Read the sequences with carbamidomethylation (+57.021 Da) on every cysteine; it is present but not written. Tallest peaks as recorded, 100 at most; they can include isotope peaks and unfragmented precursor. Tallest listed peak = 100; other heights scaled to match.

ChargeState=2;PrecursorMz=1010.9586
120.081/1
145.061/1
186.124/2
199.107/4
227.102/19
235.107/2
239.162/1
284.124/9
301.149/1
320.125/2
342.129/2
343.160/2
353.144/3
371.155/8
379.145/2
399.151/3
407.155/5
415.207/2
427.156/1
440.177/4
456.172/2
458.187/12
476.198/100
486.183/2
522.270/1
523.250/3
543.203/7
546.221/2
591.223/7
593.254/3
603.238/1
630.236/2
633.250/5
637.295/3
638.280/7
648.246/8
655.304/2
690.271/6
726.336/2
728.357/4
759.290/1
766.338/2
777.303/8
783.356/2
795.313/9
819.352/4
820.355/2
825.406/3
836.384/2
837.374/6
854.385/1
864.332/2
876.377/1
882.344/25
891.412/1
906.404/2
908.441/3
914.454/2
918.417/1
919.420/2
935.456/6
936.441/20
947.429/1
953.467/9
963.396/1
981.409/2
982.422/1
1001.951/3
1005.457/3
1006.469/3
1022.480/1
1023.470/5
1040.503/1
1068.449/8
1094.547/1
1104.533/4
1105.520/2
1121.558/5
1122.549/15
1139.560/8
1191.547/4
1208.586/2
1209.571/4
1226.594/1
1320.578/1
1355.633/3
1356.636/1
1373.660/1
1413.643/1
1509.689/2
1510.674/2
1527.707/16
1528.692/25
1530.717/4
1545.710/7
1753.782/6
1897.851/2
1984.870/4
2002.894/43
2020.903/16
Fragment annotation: F immonium = 120.081, GS internal = 145.061, GK internal = 186.124, PE-CO internal = 199.107, PE internal = 227.102, SF internal = 235.107, PEG internal = 284.124, FGD internal = 320.125, DPE internal = 342.129, PEGS internal = 371.155, y4+ = 379.145, GDPE internal = 399.151, SFGD internal = 407.155, y5-H2O+ = 458.187, y5+ = 476.198, b5-H2O+ = 522.270, b5-NH3+ = 523.250, y6+ = 591.223, y7-H2O+ = 630.236, b6-H2O+ = 637.295, b6-NH3+ = 638.280, y7+ = 648.246, b6+ = 655.304, b7-NH3+ = 766.338, y8-H2O+ = 777.303, b7+ = 783.356, y8+ = 795.313, b8-H2O+ = 836.384, b8-NH3+ = 837.374, b8+ = 854.385, y9-H2O+ = 864.332, y9+ = 882.344, b18-NH3++ = 906.404, b9-H2O+ = 935.456, b9-NH3+ = 936.441, b9+ = 953.467, y10-H2O+ = 963.396, y10+ = 981.409, p-H2O++ = 1001.951, b10-H2O+ = 1022.480, b10-NH3+ = 1023.470, b10+ = 1040.503, y11+ = 1068.449, b11-H2O+ = 1121.558, b11-NH3+ = 1122.549, b11+ = 1139.560, b12-H2O+ = 1208.586, b12-NH3+ = 1209.571, b12+ = 1226.594, b13+ = 1373.660, b14-NH3+ = 1413.643, b15-H2O+ = 1527.707, b15-NH3+ = 1528.692, b15+ = 1545.710, b17-H2O+ = 1753.782, b19-H2O+ = 1897.851, p+ = 2020.903
Peptide: QPGKEDQAVSVSFGDPEGSS
Assignment confidence: 99%
Lower-ranked matches: none
Mods: none; Mass error: +0.2 ppm; Cleavages seen: 11 of 19; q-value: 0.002

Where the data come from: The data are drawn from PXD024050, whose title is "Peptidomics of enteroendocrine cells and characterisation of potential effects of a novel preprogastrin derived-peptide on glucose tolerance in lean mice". The sample is from Mus musculus. Prep note: protease digestion skipped. Instrument of acquisition: Q Exactive.